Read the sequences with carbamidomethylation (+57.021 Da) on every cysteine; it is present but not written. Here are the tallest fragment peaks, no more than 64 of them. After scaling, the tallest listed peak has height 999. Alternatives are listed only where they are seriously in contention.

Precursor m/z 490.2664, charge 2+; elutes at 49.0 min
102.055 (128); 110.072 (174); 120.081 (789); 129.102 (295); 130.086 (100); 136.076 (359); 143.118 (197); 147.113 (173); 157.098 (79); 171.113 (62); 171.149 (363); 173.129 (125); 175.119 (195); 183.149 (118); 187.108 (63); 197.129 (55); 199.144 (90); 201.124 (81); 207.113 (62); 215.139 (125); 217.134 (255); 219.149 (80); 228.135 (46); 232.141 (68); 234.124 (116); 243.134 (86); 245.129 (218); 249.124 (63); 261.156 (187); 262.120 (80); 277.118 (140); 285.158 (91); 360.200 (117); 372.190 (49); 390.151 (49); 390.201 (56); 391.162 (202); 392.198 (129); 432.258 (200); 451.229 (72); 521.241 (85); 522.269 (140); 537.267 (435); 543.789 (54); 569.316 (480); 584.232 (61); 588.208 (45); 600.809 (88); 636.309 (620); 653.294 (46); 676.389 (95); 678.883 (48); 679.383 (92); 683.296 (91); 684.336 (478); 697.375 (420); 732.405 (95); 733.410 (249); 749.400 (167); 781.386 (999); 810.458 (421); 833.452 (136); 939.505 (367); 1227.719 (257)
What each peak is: 102.055: immonium E, 120.081: immonium F, 129.102: y1-H2O, 130.086: y1-NH3, 147.113: y1, 171.149: a2, 199.144: b2, 261.156: y2, 372.190: y3-H2O, 390.201: y3, 391.162: int. FEN, 392.198: int. PFF, 521.241: int. PFFE, 537.267: y4, 684.336: y5, 781.386: y6
Peptide call: VVPFFENK (99%)
Elemental formula: C48H70N10O12
Bond coverage: 6 of 7
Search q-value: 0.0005
Protein: 2-C-methyl-D-erythritol 4-phosphate cytidylyltransferase (FUT82_12315, A0A0B7GS23)
Position in protein: 74-81
Stretches of unproven order: none
Likely also present: VGINFELQHSLGR, charge 3, m/z 490.60; its peaks: 157.098: b2, 175.119: y1, 232.141: y2, 432.258: y4, 569.316: y5, 697.375: y6, 810.458: y7, 939.505: y8

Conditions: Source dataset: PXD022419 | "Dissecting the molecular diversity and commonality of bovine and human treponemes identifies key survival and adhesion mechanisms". Sample details: organism: Treponema phagedenis; material: cell pellet. Digest: trypsin. The spectra were recorded on Q Exactive.